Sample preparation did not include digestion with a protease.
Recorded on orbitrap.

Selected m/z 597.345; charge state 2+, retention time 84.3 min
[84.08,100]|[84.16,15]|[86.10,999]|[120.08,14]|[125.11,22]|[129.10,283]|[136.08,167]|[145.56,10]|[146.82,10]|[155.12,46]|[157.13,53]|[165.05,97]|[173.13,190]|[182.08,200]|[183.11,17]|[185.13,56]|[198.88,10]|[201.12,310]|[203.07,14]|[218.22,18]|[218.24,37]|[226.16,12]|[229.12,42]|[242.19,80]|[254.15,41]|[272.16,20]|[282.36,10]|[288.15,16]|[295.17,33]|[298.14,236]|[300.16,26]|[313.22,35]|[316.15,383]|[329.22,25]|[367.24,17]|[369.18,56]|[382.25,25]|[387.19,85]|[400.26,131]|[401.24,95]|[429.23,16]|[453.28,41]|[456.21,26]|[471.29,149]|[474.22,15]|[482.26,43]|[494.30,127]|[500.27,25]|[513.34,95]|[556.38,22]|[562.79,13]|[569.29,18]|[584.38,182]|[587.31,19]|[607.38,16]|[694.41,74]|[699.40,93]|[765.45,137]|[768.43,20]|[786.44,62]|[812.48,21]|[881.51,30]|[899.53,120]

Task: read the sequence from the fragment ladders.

A precursor at m/z 597.345 with charge 2+ means a neutral mass of 1192.675 Da.

We read the y series from the C-terminus, starting from water plus a proton (19.018):
y1 182.08: +163.06 = Y
y2 295.17: +113.09 = L/I
y4 494.30: +199.13 = perhaps A + K (order unknown)
y5 607.38: +113.08 = L/I
y6 694.41: +87.03 = S
y7 765.45: +71.04 = A
What remains between the final y ion and the whole peptide (MH+)? 428.23 = a gap (residues unknown)

b ions, from the N-terminus, starting at a proton (1.007):
b2 201.12: +200.11 = perhaps L/I + S, or T + V (order unknown)
b3 316.15: +115.03 = D
b4 429.23: +113.08 = L/I
b5 500.27: +71.04 = A
b6 587.31: +87.04 = S
b 899.53: +312.22 = possibly R + R
What remains between the final b ion and the whole peptide (MH+, less water)? 276.14 = perhaps L/I + Y (order unknown)

Sequence with mass gaps: <200.11>DLASL<199.13>LY. Mass does not tell L from I, so L stands for either.

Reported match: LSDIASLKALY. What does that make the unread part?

200.11: LS, 200.116 by calculation
199.13: KA, 199.132 by calculation
Peptide mass: 1192.670 Da (calculated).

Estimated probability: 99%
Assigned peaks: 84.08 -> Imm-K-NH3 | 86.10 -> Imm-L/I | 136.08 -> Imm-Y | 157.13 -> internal IA-CO | 173.13 -> a2 | 182.08 -> y1 | 183.11 -> b2-H2O | 185.13 -> internal IA | 201.12 -> b2 | 203.07 -> internal SD | 229.12 -> internal DI | 242.19 -> internal LK | 254.15 -> internal IAS-H2O | 272.16 -> internal IAS | 288.15 -> a3 | 295.17 -> y2 | 298.14 -> b3-H2O | 300.16 -> internal DIA | 313.22 -> internal LKA | 316.15 -> b3 | 329.22 -> internal SLK | 387.19 -> internal SDIA | 400.26 -> internal ASLK | 401.24 -> a4 | 429.23 -> b4 | 482.26 -> b5-H2O | 494.30 -> y4 | 500.27 -> b5 | 569.29 -> b6-H2O | 587.31 -> b6 | 607.38 -> y5 | 694.41 -> y6 | 765.45 -> y7 | 881.51 -> b9-H2O | 899.53 -> b9